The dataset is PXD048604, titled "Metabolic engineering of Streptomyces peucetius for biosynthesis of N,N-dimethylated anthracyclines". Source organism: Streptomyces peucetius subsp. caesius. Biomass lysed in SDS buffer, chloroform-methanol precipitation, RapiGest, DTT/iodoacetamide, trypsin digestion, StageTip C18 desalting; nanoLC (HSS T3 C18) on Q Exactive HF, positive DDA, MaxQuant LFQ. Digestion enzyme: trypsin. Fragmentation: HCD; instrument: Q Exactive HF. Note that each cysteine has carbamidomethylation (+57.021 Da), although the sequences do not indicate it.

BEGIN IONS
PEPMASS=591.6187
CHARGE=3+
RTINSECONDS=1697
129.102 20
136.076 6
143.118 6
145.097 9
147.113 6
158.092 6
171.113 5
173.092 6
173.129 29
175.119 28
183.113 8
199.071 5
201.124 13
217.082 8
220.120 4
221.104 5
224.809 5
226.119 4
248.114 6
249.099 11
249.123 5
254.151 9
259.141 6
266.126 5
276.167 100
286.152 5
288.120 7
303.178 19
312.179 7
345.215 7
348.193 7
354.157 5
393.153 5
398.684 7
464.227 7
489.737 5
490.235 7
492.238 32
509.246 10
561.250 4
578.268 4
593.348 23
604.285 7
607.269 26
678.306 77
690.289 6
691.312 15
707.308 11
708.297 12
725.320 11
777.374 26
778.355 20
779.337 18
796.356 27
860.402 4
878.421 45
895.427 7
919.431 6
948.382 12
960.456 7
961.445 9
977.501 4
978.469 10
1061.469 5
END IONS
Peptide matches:
#1 QHSGVSEAVTVADTDTR 99%
PTMs: none; Calculated monoisotopic mass: 1771.8337 Da; Share of listed intensity explained: 73%; Backbone bonds with an ion: 11 of 16; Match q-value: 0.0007; Neutral mass: 1771.834 Da
Annotation: 143.118 internal AV-CO, 158.092 y1-NH3, 171.113 internal AV, 173.129 internal VT-CO, 175.119 y1, 183.113 internal VT-H2O, 199.071 internal SE-H2O, 201.124 internal VT, 217.082 internal SE, 248.114 b2-H2O, 249.099 b2-NH3, 259.141 y2-NH3, 266.126 b2, 276.167 y2, 288.120 internal SEA, 354.157 b7-H2O^2+, 393.153 b4-NH3, 398.684 b8^2+, 489.737 b10-H2O^2+, 492.238 y4, 509.246 b5, 578.268 b6-H2O, 607.269 y5, 678.306 y6, 707.308 b7-H2O, 708.297 b7-NH3, 725.320 b7, 777.374 y7, 778.355 b8-H2O, 779.337 b8-NH3, 796.356 b8, 860.402 y8-H2O, 878.421 y8, 895.427 b9, 960.456 y9-NH3, 978.469 b10-H2O